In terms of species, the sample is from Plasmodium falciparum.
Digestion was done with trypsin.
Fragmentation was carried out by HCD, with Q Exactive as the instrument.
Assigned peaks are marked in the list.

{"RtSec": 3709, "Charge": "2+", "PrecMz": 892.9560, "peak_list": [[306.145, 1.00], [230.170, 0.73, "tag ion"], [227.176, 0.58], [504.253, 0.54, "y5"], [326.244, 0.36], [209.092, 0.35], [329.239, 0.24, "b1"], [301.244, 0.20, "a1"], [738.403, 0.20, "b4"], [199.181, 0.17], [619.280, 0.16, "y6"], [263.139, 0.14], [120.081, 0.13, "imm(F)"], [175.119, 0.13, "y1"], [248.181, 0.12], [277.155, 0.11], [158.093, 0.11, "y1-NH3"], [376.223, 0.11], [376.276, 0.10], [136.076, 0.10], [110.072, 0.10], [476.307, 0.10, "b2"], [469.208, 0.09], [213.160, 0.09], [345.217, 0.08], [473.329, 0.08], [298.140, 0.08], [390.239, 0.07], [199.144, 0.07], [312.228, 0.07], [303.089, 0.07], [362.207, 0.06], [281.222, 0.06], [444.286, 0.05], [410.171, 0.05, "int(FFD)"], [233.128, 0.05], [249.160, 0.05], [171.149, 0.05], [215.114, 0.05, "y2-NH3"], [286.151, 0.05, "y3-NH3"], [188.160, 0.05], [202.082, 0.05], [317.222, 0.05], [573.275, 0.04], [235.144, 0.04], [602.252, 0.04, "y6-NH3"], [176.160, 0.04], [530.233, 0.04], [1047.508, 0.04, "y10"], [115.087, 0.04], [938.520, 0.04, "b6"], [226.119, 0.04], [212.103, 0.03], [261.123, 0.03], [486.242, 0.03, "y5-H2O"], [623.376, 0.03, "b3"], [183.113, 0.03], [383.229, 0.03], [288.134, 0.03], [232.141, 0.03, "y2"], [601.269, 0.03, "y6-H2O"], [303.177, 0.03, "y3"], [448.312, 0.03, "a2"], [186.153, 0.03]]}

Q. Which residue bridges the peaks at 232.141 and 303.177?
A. Subtraction gives 71.036, which matches the residue mass of alanine (A) (71.037).

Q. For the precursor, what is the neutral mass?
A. In daltons, 1783.897, from (m/z − 1.00728) × 2.

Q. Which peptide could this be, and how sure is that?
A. (tmt)-VFFDISIDN(deam)SNAGR
How sure: confident, 98%
Could also be: nothing close

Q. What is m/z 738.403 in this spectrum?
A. m/z 738.403 is identified as b4, representing the first 4 residues (VFFD), charge 1+.